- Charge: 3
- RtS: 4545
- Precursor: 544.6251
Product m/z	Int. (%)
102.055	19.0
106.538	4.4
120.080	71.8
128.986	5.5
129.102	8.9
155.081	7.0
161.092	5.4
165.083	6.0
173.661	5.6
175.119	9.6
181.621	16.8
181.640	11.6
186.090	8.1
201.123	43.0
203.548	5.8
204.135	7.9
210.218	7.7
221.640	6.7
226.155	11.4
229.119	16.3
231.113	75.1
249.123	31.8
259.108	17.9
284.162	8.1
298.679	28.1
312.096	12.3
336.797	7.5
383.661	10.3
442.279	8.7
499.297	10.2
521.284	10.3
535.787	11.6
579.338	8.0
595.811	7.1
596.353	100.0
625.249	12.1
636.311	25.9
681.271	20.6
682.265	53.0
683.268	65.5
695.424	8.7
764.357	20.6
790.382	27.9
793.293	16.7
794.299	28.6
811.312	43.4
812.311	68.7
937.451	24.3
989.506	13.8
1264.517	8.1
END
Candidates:
1. HGNLVDPGFVPGPGLR (confidence 99%)
PTMs: none
Formula: C74H114N22O20
Error: -2.8 ppm
Backbone bonds with an ion: 8 of 15
Precursor neutral mass: 1630.853 Da
Order not shown by the fragments: H1-V5, P7-G8, P13-L15
Ion assignments:
y1: 175.119
y4: 442.279
y4^2: 221.640
y5: 499.297
y6: 596.353
y6^2: 298.679
y7: 695.424
b5: 521.284
b6: 636.311
b8: 790.382
b9: 937.451
b12^2: 595.811
imm(F): 120.080

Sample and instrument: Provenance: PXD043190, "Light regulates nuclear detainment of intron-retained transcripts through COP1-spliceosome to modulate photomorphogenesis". Organism: Arabidopsis thaliana. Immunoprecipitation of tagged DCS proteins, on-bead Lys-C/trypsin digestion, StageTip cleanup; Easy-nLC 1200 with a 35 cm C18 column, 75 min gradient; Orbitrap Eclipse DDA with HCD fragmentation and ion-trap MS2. The sample: genotype: DCS2 overexpression (YFP tag); treatment: immunoprecipitation bait DCS2 (YFP tag). Cleaved with trypsin. These are HCD spectra.